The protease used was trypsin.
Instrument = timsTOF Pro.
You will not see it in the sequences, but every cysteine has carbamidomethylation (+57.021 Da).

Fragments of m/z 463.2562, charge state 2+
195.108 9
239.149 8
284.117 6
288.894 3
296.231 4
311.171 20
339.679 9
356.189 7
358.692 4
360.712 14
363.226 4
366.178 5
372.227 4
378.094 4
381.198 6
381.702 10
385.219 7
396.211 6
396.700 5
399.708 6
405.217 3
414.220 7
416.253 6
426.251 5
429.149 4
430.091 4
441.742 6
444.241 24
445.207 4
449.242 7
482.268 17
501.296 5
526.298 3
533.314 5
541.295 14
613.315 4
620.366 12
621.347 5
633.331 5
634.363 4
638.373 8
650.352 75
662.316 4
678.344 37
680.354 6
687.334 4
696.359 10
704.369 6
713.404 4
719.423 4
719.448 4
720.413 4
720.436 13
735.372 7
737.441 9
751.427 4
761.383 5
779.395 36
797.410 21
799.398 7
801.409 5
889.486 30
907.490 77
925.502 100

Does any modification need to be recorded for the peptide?
No, nothing to report.

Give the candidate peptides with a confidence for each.
GMVRPHTK
Probability: 99%

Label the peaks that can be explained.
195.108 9 unassigned
239.149 8 unassigned
284.117 6 unassigned
288.894 3 unassigned
296.231 4 unassigned
311.171 20 y5-NH3++
339.679 9 b6++
356.189 7 unassigned
358.692 4 unassigned
360.712 14 y6-NH3++
363.226 4 unassigned
366.178 5 unassigned
372.227 4 unassigned
378.094 4 unassigned
381.198 6 b7-H2O++
381.702 10 unassigned
385.219 7 y3
396.211 6 unassigned
396.700 5 unassigned
399.708 6 unassigned
405.217 3 unassigned
414.220 7 unassigned
416.253 6 unassigned
426.251 5 unassigned
429.149 4 unassigned
430.091 4 unassigned
441.742 6 unassigned
444.241 24 b4
445.207 4 unassigned
449.242 7 unassigned
482.268 17 y4
501.296 5 unassigned
526.298 3 unassigned
533.314 5 unassigned
541.295 14 b5
613.315 4 unassigned
620.366 12 y5-H2O
621.347 5 y5-NH3
633.331 5 unassigned
634.363 4 unassigned
638.373 8 y5
650.352 75 a6
662.316 4 unassigned
678.344 37 b6
680.354 6 unassigned
687.334 4 unassigned
696.359 10 unassigned
704.369 6 unassigned
713.404 4 unassigned
719.423 4 y6-H2O
719.448 4 unassigned
720.413 4 y6-NH3
720.436 13 unassigned
735.372 7 unassigned
737.441 9 y6
751.427 4 unassigned
761.383 5 b7-H2O
779.395 36 b7
797.410 21 unassigned
799.398 7 unassigned
801.409 5 unassigned
889.486 30 unassigned
907.490 77 unassigned
925.502 100 precursor

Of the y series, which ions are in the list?
y3, y4, y5 and y6.

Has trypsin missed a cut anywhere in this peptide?
No.

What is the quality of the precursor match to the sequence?
We calculate m/z 463.2555, so the error is +1.6 ppm.